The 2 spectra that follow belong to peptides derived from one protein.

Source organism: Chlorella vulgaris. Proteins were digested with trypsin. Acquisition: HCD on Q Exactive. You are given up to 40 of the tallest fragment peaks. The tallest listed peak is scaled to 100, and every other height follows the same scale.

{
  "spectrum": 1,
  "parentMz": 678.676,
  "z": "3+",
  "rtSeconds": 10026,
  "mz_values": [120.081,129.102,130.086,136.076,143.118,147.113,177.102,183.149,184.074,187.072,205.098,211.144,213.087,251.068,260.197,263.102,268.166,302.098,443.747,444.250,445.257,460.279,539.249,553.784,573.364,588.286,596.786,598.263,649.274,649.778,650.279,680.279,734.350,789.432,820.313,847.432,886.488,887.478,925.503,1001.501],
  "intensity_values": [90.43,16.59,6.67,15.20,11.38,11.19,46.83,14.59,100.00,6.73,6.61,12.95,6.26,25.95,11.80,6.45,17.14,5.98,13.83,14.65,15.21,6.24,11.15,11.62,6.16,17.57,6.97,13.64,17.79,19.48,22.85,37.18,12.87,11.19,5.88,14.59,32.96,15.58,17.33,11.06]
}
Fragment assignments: 120.081 = immonium F; 129.102 = y1-H2O; 130.086 = y1-NH3; 147.113 = y1; 177.102 = a2; 205.098 = b2; 260.197 = y2; 268.166 = int(PLG); 302.098 = int(ADD); 443.747 = y8^2; 444.250 = y8^2 M+1; 460.279 = y4; 573.364 = y5; 734.350 = b7; 789.432 = y7; 847.432 = b8; 886.488 = y8; 1001.501 = y9
Suggested sequence: GFFDPLGLADDPDTLAELK (99%)

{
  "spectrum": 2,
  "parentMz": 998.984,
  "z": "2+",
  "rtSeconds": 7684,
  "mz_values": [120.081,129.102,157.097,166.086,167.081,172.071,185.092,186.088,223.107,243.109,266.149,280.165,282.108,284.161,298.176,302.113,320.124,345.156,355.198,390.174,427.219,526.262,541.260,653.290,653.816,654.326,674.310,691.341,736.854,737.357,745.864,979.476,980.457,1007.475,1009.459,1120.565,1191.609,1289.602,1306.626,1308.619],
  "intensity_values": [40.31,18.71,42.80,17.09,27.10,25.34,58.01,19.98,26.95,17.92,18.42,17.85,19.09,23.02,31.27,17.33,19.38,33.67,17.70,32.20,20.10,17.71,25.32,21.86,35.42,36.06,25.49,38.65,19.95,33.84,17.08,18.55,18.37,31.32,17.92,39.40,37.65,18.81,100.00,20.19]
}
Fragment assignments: 120.081 = immonium F; 157.097 = a2; 166.086 = y1; 167.081 = b2-H2O; 172.071 = int(NG); 185.092 = b2; 186.088 = int(AN); 223.107 = y2; 243.109 = int(ANG); 266.149 = int(PSV-H2O); 280.165 = b3-H2O; 284.161 = int(PSV); 298.176 = b3; 320.124 = y3-NH3; 355.198 = int(PSVA); 390.174 = y4-H2O; 427.219 = b4; 526.262 = int(PSVANG); 541.260 = b5; 653.816 = b12^2; 674.310 = y7-NH3; 691.341 = y7; 736.854 = b14-H2O^2; 737.357 = b14-H2O^2 M+1; 745.864 = b14^2; 1007.475 = b9; 1120.565 = b10; 1191.609 = b11; 1289.602 = b12-NH3; 1306.626 = b12
Suggested sequence: SPLENLSEHLADPSVANGF (99%)

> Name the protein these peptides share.
Chlorophyll a-b binding protein, chloroplastic (D9Q98_002614, A0A9D4YZI8).

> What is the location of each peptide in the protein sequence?
GFFDPLGLADDPDTLAELK (179-197), SPLENLSEHLADPSVANGF (224-242).

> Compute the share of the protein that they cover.
They account for 38 of the protein's 252 residues (15%).